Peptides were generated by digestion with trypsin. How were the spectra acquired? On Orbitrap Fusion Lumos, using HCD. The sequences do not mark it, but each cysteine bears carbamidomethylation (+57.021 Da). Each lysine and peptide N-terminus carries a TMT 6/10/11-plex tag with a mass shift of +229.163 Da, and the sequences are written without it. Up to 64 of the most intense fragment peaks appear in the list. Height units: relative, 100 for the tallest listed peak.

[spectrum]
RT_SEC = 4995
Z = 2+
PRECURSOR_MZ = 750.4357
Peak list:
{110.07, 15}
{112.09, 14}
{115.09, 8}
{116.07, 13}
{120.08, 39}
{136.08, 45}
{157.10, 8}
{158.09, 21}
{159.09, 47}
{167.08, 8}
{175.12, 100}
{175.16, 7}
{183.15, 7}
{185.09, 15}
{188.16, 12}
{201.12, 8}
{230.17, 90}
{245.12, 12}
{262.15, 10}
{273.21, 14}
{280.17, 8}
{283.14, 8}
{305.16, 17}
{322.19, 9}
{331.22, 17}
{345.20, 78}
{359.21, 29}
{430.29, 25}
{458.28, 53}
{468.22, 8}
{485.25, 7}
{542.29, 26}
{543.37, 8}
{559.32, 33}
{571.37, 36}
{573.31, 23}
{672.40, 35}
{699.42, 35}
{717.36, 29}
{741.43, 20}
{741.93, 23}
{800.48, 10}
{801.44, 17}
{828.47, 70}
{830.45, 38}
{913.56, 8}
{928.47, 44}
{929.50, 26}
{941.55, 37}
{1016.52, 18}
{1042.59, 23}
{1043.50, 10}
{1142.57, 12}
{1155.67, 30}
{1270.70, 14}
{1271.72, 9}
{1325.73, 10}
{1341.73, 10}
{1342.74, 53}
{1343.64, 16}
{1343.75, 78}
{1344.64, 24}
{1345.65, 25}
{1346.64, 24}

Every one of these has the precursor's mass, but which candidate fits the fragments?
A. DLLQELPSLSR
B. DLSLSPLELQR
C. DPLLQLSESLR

Which one? A, DLLQELPSLSR. Matching the b and y ions to the spectrum gives 15 for A, 6 for B and 4 for C.

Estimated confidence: confident
Assigned peaks: {"Imm-R-NH3": 112.09, "int PS-CO": 157.10, "y1-NH3": 158.09, "int PS-H2O": 167.08, "y1": 175.12, "int PS": 185.09, "int SL": 201.12, "whole tag": 230.17, "y2-NH3": 245.12, "y2": 262.15, "y5++": 280.17, "b1": 345.20, "a2": 430.29, "b2": 458.28, "y5-NH3": 542.29, "a3": 543.37, "y5": 559.32, "b3": 571.37, "y6": 672.40, "b4": 699.42, "p-H2O++": 741.43, "p-H2O++ isotope": 741.93, "a5": 800.48, "y7": 801.44, "b5": 828.47, "a6": 913.56, "y8": 929.50, "b6": 941.55, "y9": 1042.59, "y10": 1155.67}